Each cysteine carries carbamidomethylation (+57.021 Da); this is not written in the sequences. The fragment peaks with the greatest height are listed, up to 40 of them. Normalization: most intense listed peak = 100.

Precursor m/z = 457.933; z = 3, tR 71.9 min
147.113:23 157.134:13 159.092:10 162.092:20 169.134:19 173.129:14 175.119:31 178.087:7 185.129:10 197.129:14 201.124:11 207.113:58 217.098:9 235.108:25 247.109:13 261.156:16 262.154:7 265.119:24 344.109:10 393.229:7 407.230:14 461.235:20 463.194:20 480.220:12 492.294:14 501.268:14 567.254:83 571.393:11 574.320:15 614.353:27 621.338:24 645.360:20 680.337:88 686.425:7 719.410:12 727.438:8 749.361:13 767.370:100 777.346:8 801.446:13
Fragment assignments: y1 +K 147.113; y2 +N 261.156; y4 +AE 461.235; y5 +L 574.320; y6 +A 645.360; b5 501.268; b6 +L 614.353; b7 +L 727.438
Possible peptides:
  KAATELLALAENK [almost certain]
Modified residues: none
Elemental formula: C60H106N16O20
Calculated monoisotopic mass: 1370.7769 Da
Explained intensity: 16%
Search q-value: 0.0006
Stretches of unproven order: K1-E5, A10-E11

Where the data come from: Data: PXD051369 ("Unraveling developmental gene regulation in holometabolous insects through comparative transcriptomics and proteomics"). Sample source (organism): Bombyx mori. The sample: material: whole animal; time: pupa, day 3 post-pupation; stage: pupa. Digestion enzyme: trypsin. Spectra were acquired by HCD fragmentation; the instrument was Orbitrap Exploris 480.